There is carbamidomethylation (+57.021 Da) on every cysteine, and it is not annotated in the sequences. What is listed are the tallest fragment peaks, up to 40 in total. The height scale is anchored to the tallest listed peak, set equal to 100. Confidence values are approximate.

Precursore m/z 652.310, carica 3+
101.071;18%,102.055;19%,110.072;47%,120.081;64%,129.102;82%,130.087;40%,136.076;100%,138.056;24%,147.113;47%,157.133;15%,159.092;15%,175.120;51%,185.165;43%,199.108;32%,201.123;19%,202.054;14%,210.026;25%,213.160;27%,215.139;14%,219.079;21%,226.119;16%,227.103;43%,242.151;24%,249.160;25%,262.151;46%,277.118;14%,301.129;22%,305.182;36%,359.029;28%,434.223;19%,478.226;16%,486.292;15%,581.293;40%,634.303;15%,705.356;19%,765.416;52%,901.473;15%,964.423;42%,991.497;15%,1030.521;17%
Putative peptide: YLYHGNTN(deam)PELAFESAK
Confidence: low
Not ruled out: YLYHGN(deam)TNPELAFESAK, very low
The fragments leave the site open.
Taxon: Homo sapiens
Marked peaks, assuming the first:
imm Y 136.076
y1-H2O 129.102
imm F 120.081
y7 765.416
y1 147.113
imm H 110.072
internal PE 227.103
b8 964.423
y5 581.293
y1-NH3 130.087
y3 305.182
internal PE-CO 199.108
a2 249.160
internal YH 301.129
imm E 102.055
y4 434.223
y2-NH3 201.123
y9 991.497
b5 634.303
internal FE 277.118

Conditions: Sample origin: Homo sapiens. Sample conditions: material: ejaculated spermatozoa. Protease for the digest: trypsin. Fragmentation used: HCD.